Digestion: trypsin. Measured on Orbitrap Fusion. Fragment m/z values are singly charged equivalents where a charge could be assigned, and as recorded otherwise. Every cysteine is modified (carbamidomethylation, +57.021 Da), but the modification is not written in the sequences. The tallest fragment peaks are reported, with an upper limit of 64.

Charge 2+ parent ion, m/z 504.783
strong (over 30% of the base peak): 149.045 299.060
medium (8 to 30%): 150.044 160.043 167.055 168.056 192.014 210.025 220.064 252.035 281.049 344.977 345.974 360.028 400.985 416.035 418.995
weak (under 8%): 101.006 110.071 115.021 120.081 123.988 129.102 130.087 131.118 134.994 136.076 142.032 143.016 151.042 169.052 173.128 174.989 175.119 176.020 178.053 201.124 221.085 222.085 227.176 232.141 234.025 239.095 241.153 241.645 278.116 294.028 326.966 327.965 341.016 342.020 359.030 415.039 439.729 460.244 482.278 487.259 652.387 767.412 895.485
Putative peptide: IQDGLHIGR
P(correct): 90%
Molecular formula: C43H73N15O13
Monoisotopic mass: 1007.5512 Da
Bond coverage: 6 of 8
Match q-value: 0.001
Residues whose order the peaks leave open: G4-L5, H6-I7
Peak identities:
175.12 y1
767.41 y7
652.39 y6
110.07 immonium H
232.14 y2
241.65 y4^2
439.73 y8-NH3^2
482.28 y4
895.49 y8